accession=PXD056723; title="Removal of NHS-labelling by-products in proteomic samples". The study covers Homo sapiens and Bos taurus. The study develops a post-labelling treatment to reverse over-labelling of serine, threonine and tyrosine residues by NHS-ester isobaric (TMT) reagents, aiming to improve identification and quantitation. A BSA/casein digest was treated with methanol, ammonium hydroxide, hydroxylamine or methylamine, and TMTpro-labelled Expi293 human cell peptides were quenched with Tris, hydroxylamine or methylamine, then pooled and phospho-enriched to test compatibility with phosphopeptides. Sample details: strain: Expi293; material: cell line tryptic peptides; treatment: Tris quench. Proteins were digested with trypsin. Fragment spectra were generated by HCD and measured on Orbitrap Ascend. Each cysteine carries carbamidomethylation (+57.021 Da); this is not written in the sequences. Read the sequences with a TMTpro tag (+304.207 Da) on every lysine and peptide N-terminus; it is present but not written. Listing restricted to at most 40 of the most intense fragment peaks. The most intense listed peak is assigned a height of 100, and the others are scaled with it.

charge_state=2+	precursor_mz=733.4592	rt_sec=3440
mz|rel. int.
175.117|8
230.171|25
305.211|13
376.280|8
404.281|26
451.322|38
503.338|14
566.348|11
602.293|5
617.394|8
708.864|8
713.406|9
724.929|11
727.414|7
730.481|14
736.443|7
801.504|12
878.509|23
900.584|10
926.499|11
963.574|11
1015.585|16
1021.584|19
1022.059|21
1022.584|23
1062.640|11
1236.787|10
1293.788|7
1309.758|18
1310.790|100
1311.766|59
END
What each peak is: 451.322 [y_1] | 566.348 [y_2] | 736.443 [y_4] | 963.574 [y_6] | 1062.640 [y_7] | 404.281 [b_1] | 617.394 [b_3] | 730.481 [b_4] | 801.504 [b_5] | 900.584 [b_6] | 305.211 [intact tag]
ID: VVNLAVDK 99%
Molecular formula: C54[13C]14H118N12[15N]4O18; Precursor mass error: -8.4 ppm; Backbone bonds with an ion: 7 of 7; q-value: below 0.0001; Residues the ladder does not order: none